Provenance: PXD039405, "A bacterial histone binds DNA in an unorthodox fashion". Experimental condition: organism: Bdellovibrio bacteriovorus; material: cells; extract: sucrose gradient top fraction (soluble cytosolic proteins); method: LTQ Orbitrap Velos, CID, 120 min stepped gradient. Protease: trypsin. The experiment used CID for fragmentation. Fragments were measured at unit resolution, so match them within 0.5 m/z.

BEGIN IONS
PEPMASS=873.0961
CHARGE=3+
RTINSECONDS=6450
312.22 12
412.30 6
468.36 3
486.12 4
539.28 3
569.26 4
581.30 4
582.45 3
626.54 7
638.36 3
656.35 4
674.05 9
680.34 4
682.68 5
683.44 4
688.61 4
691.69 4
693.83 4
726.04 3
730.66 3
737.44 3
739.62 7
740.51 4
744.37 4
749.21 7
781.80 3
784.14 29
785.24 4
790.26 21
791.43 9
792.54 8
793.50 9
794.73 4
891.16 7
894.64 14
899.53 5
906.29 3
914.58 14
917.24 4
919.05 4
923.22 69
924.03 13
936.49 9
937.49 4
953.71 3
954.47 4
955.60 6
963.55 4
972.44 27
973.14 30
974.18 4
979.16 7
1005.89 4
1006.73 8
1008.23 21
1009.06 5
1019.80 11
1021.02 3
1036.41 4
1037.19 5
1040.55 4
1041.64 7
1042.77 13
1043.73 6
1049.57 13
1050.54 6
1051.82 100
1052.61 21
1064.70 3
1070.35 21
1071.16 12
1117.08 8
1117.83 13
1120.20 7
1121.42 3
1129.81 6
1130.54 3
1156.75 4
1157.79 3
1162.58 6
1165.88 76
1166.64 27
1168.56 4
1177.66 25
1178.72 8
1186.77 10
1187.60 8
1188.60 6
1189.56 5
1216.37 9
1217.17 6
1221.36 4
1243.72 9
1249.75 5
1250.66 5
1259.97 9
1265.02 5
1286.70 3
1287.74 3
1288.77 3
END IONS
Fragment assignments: 581.30 -> y5, 680.34 -> y6 +V, 936.49 -> y8 +QQ, 1049.57 -> y9 +L, 1162.58 -> y10 +I, 1249.75 -> y11 +S, 894.64 -> y16++, 923.22 -> y17++ +G, 972.44 -> y18++ +V, 1008.23 -> y19++ +A, 1051.82 -> y20++ +S, 1117.08 -> y21++ +M, 1165.88 -> y22++ +P, 1216.37 -> y23++ +T, 1259.97 -> y24++ +S, 790.26 -> y7-H2O, 656.35 -> b7-H2O, 791.43 -> y7-H2O isotope, 937.49 -> y8 isotope, 1050.54 -> y9 isotope, 1250.66 -> y11 isotope
Candidates, best first:
1. VSTPMSAVGASDQHSILQQVM[Oxidation]EGTK [highly likely]
Formula: C108H181N31O40S2 | Calculated monoisotopic mass: 2616.2524 Da | Error: +5.4 ppm | Taxon: Bdellovibrio bacteriovorus